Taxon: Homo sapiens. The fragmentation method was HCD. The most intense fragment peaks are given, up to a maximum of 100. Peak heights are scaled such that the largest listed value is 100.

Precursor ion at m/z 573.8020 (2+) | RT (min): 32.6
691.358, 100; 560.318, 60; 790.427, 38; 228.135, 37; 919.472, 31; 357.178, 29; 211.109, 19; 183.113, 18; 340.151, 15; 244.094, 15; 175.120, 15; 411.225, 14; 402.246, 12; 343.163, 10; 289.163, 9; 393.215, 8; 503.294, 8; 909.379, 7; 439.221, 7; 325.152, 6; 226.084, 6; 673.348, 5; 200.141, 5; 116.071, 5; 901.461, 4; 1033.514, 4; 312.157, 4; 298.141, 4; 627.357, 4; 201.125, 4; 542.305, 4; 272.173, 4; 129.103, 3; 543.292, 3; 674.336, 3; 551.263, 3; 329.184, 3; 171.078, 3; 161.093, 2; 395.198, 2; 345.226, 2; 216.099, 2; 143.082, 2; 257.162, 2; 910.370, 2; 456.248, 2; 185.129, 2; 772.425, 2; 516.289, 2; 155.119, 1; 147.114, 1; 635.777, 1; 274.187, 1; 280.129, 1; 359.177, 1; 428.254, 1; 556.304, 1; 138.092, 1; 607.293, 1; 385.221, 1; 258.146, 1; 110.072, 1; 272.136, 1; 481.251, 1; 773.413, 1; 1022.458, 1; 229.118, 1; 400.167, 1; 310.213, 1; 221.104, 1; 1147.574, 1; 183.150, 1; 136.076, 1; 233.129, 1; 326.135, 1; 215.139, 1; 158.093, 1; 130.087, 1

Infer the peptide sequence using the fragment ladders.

The precursor's neutral mass is 1145.589 Da, given m/z 573.8020 and charge 2+.

y series (read from the C-terminus; start 19.018, water plus a proton):
y1 175.120: +156.102 = R
y2 274.187: +99.067 = V
y3 345.226: +71.039 = A
y4 402.246: +57.020 = G
y5 503.294: +101.048 = T
y6 560.318: +57.024 = G
y7 691.358: +131.040 = M
y8 790.427: +99.069 = V
y9 919.472: +129.045 = E
y10 1033.514: +114.042 = N
The gap from the last y ion to the whole peptide (MH+) is 113.08, which corresponds to L/I

b ions, from the N-terminus, starting at a proton (1.007):
b2 228.135: +227.128 = possibly A + R, or L/I + N, or Q + V
b3 357.178: +129.043 = E
b4 456.248: +99.070 = V

So the match is LNEVMGTGAVR, and its mass works out to 1145.586 Da. Note that the steps do not separate L from I.

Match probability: 99%
Fragment annotation: 691.358 is y7; 560.318 is y6; 790.427 is y8; 228.135 is b2; 919.472 is y9; 357.178 is b3; 211.109 is b2-NH3; 340.151 is b3-NH3; 244.094 is int NE; 175.120 is y1; 402.246 is y4; 343.163 is int NEV; 503.294 is y5; 439.221 is b4-NH3; 325.152 is int NEV-H2O; 226.084 is int NE-H2O; 673.348 is y7-H2O; 200.141 is a2; 901.461 is y9-H2O; 1033.514 is y10; 201.125 is int EV-CO; 542.305 is y6-H2O; 543.292 is y6-NH3; 674.336 is y7-NH3; 329.184 is a3; 345.226 is y3; 216.099 is int GTG; 257.162 is y2-NH3; 456.248 is b4; 274.187 is y2; 428.254 is a4; 385.221 is y4-NH3; 229.118 is int EV; 158.093 is y1-NH3